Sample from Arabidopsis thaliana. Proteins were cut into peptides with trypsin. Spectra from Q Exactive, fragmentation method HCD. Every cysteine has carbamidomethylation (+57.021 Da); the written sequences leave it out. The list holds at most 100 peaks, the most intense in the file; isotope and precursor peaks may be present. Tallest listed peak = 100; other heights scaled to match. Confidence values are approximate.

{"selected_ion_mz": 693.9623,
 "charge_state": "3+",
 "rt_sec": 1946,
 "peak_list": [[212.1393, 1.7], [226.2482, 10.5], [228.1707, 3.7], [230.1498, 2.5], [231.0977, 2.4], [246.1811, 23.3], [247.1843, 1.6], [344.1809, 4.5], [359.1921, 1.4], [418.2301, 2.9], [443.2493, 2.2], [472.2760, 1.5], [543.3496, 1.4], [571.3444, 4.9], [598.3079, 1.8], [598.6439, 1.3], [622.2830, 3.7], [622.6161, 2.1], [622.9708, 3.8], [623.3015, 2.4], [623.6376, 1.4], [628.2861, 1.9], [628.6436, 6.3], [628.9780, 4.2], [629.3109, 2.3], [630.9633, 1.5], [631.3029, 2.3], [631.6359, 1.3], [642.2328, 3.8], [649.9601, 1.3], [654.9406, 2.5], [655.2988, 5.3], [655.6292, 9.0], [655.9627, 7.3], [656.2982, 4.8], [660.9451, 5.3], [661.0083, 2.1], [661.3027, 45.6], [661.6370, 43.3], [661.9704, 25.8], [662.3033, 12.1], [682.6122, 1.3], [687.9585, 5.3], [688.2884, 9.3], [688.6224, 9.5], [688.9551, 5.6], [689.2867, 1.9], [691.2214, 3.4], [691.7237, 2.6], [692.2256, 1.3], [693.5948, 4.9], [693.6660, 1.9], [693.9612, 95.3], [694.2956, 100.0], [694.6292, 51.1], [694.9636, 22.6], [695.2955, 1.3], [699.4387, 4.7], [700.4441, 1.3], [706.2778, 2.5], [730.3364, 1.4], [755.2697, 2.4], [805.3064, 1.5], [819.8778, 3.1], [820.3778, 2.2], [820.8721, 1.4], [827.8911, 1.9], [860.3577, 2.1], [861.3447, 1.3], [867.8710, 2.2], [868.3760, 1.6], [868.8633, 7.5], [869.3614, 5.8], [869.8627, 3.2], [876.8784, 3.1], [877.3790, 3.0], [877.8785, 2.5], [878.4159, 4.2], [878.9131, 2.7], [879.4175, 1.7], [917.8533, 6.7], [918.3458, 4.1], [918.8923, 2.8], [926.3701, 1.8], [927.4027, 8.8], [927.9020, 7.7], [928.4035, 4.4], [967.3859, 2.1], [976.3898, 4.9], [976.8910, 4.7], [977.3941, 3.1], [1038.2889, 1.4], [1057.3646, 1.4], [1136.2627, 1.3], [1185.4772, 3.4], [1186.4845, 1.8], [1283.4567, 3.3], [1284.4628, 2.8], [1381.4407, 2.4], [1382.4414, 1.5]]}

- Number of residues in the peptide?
  It contains 17 residues.

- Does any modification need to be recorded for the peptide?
  Yes, specifically phosphorylation on S9 and phosphorylation on S11.

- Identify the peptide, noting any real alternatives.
  KTEIVKPES(+79.97)CS(+79.97)NEGDVK
ID confidence: almost certain, 99%
Not ruled out: none in contention

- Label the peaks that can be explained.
  246.1811 y(2); 418.2301 y(4); 1381.4407 y(11); 691.2214 y(11)++; 755.2697 y(12)++; 861.3447 y(14)++; 976.3898 y(16)++; 230.1498 b(2); 359.1921 b(3); 472.2760 b(4); 571.3444 b(5); 699.4387 b(6); 917.8533 b(15)++; 967.3859 b(16)++; 228.1707 y(2)-H2O; 344.1809 y(3)-NH3; 730.3364 y(7)-H3PO4; 1057.3646 y(9)-H3PO4; 1283.4567 y(11)-H3PO4; 642.2328 y(11)-H3PO4++; 706.2778 y(12)-H3PO4++; 876.8784 y(15)-H3PO4++; 927.4027 y(16)-H3PO4++; 212.1393 b(2)-H2O; 868.8633 b(15)-H3PO4++; 543.3496 a(5); 687.9585 precursor-H2O+++; 688.2884 precursor-NH3+++; 693.9612 precursor+++; 231.0977 int. TE; 443.2493 int. TEIV; 247.1843 y(2) 13C; 688.6224 precursor-NH3+++ 13C; 688.9551 precursor-NH3+++ 13C2; 689.2867 precursor-NH3+++ 13C3; 691.7237 y(11)++ 13C; 692.2256 y(11)++ 13C2; 694.2956 precursor+++ 13C; 694.6292 precursor+++ 13C2; 694.9636 precursor+++ 13C3; 700.4441 b(6) 13C; 869.3614 b(15)-H3PO4++ 13C; 869.8627 b(15)-H3PO4++ 13C2; 877.3790 y(15)-H3PO4++ 13C; 877.8785 y(15)-H3PO4++ 13C2; 927.9020 y(16)-H3PO4++ 13C; 928.4035 y(16)-H3PO4++ 13C2; 976.8910 y(16)++ 13C; 977.3941 y(16)++ 13C2; 1284.4628 y(11)-H3PO4 13C; 1382.4414 y(11) 13C

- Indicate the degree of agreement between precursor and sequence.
  Compared with the calculated m/z (693.9617), the error amounts to +0.9 ppm.